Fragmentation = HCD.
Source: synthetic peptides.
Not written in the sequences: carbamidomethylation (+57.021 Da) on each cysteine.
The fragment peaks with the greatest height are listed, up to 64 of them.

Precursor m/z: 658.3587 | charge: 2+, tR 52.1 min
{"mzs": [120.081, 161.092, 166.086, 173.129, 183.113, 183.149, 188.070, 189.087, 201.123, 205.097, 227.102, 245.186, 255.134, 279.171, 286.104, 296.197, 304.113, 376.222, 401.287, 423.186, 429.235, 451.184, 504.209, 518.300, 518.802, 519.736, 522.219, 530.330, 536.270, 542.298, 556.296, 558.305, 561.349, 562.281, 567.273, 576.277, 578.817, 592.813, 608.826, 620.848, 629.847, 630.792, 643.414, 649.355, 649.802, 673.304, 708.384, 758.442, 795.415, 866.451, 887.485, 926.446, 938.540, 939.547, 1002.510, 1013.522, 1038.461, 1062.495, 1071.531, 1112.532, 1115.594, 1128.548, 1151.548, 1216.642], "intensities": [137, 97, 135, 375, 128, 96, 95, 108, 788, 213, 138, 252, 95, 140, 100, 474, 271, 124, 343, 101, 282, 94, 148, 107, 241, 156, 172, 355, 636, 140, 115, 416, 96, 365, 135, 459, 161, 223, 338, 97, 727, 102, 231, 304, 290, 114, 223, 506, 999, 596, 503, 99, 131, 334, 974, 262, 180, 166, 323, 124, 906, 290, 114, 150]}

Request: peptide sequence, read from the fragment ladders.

Precursor: m/z 658.3587; charge: 2+; neutral mass: 1314.703 Da.

y ions: C-terminus first, starting mass water plus a proton (19.018):
y2 245.186: +226.168 = a mass that would fit L/I + L/I
y3 401.287: +156.101 = R
y4 530.330: +129.043 = E
y5 643.414: +113.084 = L/I
y6 758.442: +115.028 = D
y7 887.485: +129.043 = E
y8 1002.510: +115.025 = D
y9 1115.594: +113.084 = L/I
y10 1216.642: +101.048 = T
Taking the last y ion from MH+ leaves 99.07 = V

b fragments, read from the N-terminus, starting with one proton (1.007):
b2 201.123: +200.116 = a gap that fits L/I + S, or T + V (order open)
b4 429.235: +228.112 = a gap that fits D + L/I, or E + V, or M + P (order open)
b6 673.304: +244.069 = a gap that fits D + E, or M(+15.99) + P (order open)
b 1071.531: +398.227 = a stretch of undetermined residues
Subtract the last b ion from the whole peptide (MH+, less water): 226.17 = a mass that would fit L/I + L/I

Sequence with mass gaps: VTLDEDLER(226.168 Da). Mass does not tell L from I, so L stands for either.

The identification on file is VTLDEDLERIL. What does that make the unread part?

226.168 Da is IL, whose residues add up to 226.168.
Whole peptide: calculated 1314.703 Da, measured 1314.703.

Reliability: confident
Labelled peaks: a2 173.13 | b2-H2O 183.11 | b2 201.12 | y2 245.19 | b3-H2O 296.20 | y3 401.29 | b4 429.24 | y4 530.33 | b9++ 536.27 | y9++ 558.31 | b10++ 592.81 | y10++ 608.83 | y5 643.41 | precursor-H2O++ 649.36 | b6 673.30 | y6 758.44 | y7 887.49 | y8 1002.51 | b9 1071.53 | y9 1115.59 | y10 1216.64